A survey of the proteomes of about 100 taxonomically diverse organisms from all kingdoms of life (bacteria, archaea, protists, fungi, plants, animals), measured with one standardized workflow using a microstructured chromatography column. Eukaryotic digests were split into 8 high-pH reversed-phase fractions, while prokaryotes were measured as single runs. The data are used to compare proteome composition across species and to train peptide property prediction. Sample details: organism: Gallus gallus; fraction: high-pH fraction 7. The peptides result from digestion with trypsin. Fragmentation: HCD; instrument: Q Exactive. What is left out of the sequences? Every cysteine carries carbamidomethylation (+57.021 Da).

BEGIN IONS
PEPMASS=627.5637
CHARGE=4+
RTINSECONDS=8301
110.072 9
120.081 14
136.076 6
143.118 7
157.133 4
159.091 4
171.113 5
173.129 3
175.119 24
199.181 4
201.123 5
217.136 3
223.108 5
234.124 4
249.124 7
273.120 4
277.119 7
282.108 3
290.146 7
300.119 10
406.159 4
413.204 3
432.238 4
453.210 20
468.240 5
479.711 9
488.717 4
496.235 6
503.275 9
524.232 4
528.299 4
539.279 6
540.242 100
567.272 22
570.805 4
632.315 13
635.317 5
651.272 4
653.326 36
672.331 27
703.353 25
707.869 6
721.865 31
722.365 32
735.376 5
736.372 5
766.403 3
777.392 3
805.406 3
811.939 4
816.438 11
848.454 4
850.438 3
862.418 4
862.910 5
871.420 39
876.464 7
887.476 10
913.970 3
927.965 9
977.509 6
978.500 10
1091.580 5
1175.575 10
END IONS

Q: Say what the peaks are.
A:
- imm(H), 110.072
- imm(Y), 136.076
- int LS-28, 173.129
- y1, 175.119
- int LS, 201.123
- a2, 217.136
- y2-17, 273.120
- int PSD-18, 282.108
- y2, 290.146
- int PSD, 300.119
- int PSDL, 413.204
- y3, 453.210
- a4, 468.240
- b4, 496.235
- a5, 539.279
- y4, 540.242
- b5, 567.272
- y5-18, 635.317
- y5, 653.326
- b12^2+, 672.331
- b13^2+, 721.865
- b13^2+ iso1, 722.365
- b16-18^2+, 862.418
- b16-17^2+, 862.910
- b16^2+, 871.420
- b17^2+, 927.965

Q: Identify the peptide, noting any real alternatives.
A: MLNHAPSVQIHDVPSDLLSYDR, probability 99%

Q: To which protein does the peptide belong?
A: Histone deacetylase 3 (HDAC3, P56520, Gallus gallus), residues 368 to 389.

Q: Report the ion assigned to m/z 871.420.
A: m/z 871.420 is labelled b16^2+, which refers to the first 16 residues (MLNHAPSVQIHDVPSD), charge 2+.

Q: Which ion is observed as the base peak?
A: That peak, m/z 540.242, is y4: the last 4 residues (SYDR), charge 1+.

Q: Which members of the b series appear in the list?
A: b4, b5, b12, b13, b16 and b17.